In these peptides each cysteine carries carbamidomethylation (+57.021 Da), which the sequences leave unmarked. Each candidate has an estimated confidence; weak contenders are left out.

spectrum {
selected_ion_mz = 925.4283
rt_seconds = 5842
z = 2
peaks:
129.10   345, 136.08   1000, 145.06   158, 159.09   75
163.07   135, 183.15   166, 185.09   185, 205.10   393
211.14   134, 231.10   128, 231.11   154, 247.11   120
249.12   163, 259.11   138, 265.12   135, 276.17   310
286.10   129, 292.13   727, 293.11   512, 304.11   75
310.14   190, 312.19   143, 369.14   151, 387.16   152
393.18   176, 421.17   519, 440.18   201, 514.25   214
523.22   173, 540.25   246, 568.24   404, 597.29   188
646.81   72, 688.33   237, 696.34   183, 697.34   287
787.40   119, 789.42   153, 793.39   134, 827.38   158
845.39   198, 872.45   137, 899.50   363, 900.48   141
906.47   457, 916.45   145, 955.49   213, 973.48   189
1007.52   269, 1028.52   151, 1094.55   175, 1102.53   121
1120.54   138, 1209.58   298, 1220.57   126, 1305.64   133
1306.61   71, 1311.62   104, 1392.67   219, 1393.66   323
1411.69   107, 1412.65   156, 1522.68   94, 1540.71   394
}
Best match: GAYEFKPITSDTTEFGS
P(correct): 99%
Modifications: none | Formula: C83H120N18O30 | Precursor mass error: +0.1 ppm | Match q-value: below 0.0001 | From protein: ABCD3 (MEDL_44798, A0A8S3TQM2) | Precursor neutral mass: 1848.842 Da | Residues the ladder does not order: G1-Y3, G16-S17
Interpreted peaks:
mz,ion
136.08,immonium Y
145.06,y2-H2O
163.07,y2
183.15,int PI-CO
205.10,int FG
211.14,int PI
231.10,int TE
265.12,int YE-CO
276.17,int FK
286.10,int TSD-H2O
292.13,b3
293.11,int YE
304.11,int TSD
310.14,y3
312.19,int PIT
393.18,a4
421.17,b4
440.18,int YEF
514.25,int PITSD
540.25,a5
568.24,b5
646.81,b12-H2O++
696.34,b6
697.34,b13-H2O++
793.39,b7
906.47,b8
1007.52,b9
1094.55,b10
1209.58,b11
1393.66,b13-H2O
1411.69,b13
1412.65,y13-NH3
1522.68,b14-H2O
1540.71,b14

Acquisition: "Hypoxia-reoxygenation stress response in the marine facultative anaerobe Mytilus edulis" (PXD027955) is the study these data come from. The sample material stems from Mytilus edulis. Experimental condition: material: digestive gland mitochondria; extract: phosphoprotein enrichment; treatment: normoxic control. The peptides come from proteins digested with trypsin. Measurements were performed with Q Exactive as the instrument.